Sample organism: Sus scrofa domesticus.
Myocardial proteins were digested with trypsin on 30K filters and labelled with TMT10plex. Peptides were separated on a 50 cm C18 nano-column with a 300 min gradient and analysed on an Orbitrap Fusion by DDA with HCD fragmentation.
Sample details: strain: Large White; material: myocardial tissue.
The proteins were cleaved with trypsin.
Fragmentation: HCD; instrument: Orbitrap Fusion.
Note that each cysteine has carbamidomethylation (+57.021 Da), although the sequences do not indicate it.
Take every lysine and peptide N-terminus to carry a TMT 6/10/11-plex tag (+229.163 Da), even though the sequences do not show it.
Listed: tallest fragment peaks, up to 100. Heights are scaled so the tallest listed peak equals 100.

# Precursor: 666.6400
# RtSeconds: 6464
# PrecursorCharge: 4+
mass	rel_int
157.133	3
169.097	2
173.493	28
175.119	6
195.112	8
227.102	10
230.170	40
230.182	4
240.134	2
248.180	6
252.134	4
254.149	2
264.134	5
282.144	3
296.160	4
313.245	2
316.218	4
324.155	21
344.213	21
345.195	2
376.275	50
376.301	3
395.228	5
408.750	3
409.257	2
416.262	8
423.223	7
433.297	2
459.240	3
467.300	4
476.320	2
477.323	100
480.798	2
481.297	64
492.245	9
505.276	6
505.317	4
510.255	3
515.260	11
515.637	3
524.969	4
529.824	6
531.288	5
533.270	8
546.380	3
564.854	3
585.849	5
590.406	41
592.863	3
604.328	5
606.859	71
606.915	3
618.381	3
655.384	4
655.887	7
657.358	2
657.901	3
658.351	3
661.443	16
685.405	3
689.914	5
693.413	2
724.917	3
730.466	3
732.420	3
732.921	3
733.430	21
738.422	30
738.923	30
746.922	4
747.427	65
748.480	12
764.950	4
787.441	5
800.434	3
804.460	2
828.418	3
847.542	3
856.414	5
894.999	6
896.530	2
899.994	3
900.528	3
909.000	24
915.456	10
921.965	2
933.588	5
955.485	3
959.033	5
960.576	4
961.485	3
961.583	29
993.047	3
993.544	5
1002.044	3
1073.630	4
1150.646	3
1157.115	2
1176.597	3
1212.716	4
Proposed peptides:
  NPYKPPGPPSPPEVSAITK	very high
Molecular formula: C115[13C]12H202N25[15N]3O33; Monoisotopic mass: 2662.5303 Da; Matched intensity: 73%
Annotated peaks:
376.28	y1
477.32	y2
590.41	y3
661.44	y4
748.48	y5
847.54	y6
1073.63	y8
585.85	y9++
344.21	b1
604.33	b3
961.58	b4
481.30	b4++
529.82	b5++
1212.72	b7
606.86	b7++
655.38	b8++
747.43	b10++
909.00	b13++
1002.04	b15++
730.47	y5-H2O
738.42	b10-H2O++
787.44	b11-NH3++
899.99	b13-H2O++
993.05	b15-H2O++
993.54	b15-NH3++
316.22	a1
933.59	a4
195.11	internal-PP
227.10	internal-PE
252.13	internal-PPG
264.13	internal-PPS-H2O
282.14	internal-PPS
324.16	internal-PPE
423.22	internal-PPEV
510.26	internal-PPEVS
533.27	internal-PPGPPS
618.38	internal-PYK
230.17	whole tag
738.92	b10-H2O++ M+1